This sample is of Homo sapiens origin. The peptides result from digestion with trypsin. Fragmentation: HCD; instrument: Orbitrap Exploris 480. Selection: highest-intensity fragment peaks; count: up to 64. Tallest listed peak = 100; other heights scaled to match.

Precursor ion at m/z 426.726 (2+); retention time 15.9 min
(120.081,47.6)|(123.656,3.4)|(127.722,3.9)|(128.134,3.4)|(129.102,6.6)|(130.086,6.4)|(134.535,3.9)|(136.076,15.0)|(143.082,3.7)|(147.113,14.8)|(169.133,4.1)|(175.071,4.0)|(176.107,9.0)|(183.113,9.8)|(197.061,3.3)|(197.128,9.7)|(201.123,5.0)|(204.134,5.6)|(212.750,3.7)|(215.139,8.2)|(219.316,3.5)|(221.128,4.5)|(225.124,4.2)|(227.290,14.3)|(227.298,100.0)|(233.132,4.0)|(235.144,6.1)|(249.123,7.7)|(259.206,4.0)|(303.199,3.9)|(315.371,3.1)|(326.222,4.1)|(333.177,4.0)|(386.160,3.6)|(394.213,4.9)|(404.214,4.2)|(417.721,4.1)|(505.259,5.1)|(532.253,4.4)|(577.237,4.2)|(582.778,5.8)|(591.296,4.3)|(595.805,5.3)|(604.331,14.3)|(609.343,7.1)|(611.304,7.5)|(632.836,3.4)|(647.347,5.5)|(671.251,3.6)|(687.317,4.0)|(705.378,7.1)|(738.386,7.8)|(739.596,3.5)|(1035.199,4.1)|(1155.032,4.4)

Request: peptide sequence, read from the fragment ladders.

The precursor at m/z 426.726, charge 2+, has a neutral mass of 851.437 Da.

Reading from the C-terminal end, the y series starts at water plus a proton (19.018):
y1 147.113: +128.095 = K
y2 204.134: +57.021 = G
y3 333.177: +129.043 = E
y4 404.214: +71.037 = A
y5 505.259: +101.045 = T
y6 604.331: +99.072 = V
y7 705.378: +101.047 = T
Interval from the last y ion to the full peptide (MH+): 147.07 = F

The peptide that matches is FTVTAEGK, with a calculated mass of 851.439 Da.

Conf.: confident, 99%
What each peak is: immonium F (120.081); y1-H2O (129.102); y1-NH3 (130.086); y1 (147.113); y2 (204.134); a2 (221.128); b2 (249.123); y3 (333.177); y4 (404.214); precursor-H2O++ (417.721); y5 (505.259); y6 (604.331); y7 (705.378)